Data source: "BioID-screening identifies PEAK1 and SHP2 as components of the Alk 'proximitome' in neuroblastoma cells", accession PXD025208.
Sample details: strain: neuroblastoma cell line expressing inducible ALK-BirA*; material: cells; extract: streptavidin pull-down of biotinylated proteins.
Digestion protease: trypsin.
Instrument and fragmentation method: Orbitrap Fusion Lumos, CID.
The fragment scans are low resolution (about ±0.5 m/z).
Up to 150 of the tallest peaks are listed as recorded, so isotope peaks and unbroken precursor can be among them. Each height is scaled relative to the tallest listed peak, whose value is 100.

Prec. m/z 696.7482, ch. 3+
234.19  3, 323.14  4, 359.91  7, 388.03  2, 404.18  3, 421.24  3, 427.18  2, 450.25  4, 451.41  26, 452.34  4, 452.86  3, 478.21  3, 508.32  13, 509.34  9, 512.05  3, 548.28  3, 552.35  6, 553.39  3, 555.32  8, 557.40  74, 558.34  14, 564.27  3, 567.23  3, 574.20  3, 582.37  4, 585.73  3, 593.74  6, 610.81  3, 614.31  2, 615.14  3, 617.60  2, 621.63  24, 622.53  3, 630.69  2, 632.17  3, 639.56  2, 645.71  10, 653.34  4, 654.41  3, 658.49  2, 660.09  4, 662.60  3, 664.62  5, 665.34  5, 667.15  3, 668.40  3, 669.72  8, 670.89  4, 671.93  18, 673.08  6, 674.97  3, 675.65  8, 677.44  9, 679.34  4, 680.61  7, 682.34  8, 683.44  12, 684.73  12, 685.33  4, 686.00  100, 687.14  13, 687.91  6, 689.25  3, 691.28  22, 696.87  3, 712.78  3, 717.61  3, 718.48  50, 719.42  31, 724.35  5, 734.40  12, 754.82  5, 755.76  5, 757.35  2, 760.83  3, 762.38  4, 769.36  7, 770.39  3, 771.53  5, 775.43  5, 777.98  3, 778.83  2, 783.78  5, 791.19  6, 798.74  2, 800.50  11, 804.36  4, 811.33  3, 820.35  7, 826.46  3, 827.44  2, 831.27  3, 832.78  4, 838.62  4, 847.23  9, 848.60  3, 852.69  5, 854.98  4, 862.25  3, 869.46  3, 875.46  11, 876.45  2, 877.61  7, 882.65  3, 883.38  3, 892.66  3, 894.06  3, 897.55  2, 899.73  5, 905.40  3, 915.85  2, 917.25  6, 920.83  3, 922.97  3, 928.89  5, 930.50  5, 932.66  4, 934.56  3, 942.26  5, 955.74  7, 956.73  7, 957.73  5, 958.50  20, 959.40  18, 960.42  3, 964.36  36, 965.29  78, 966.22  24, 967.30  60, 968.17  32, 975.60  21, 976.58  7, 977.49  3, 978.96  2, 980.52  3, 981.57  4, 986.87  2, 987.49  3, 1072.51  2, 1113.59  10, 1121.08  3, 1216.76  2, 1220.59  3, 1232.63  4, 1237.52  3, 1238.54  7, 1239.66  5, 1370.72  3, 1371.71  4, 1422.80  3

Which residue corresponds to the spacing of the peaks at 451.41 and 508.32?
Observed difference: 56.91. Matching residue: glycine (G). Residue mass: 57.02.

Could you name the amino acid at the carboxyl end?
It is lysine (K).

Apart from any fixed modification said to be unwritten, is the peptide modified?
Yes. To report: a TMTpro tag on the N-terminus, a TMTpro tag on K1 and a TMTpro tag on K10.

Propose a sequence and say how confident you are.
1. [TMTpro]-K[TMTpro]NFDQEPLGK[TMTpro] (confident, 99%)

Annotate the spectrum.
451.41 [y1], 508.32 [y2], 718.48 [y4], 975.60 [y6], 1113.59 [b4], 557.40 [b4++], 1370.72 [b6], 686.00 [b6++], 734.40 [b7++], 621.63 [b5++ or y3], 452.34 [y1 isotope], 976.58 [y6 isotope], 1371.71 [b6 isotope]

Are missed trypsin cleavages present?
Uncut after K1; total 1.

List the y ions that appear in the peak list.
y1, y2, y4 and y6.

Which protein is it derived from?
Netrin receptor UNC5B (UNC5B, Q8IZJ1), residues 153 to 162.

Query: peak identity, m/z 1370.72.
The peak at m/z 1370.72 is b6: the first 6 residues (KNFDQE), charge 1+.